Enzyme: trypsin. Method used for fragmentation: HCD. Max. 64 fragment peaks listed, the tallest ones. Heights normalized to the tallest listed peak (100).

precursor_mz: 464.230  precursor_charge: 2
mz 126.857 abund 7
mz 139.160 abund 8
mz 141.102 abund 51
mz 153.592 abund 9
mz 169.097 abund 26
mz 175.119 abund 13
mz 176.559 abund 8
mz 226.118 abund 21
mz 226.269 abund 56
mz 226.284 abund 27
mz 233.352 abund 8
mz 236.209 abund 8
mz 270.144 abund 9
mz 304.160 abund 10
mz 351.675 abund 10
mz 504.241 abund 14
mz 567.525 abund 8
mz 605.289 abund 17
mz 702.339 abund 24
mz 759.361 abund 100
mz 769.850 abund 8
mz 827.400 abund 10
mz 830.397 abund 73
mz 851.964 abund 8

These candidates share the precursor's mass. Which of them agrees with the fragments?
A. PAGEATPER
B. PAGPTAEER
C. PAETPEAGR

PAGPTAEER, labeled B.

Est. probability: 99%
Assigned peaks:
a2	141.102
b2	169.097
y1	175.119
b3	226.118
int. PTA	270.144
y2	304.160
y6++	351.675
y4	504.241
y5	605.289
y6	702.339
y7	759.361
y8	830.397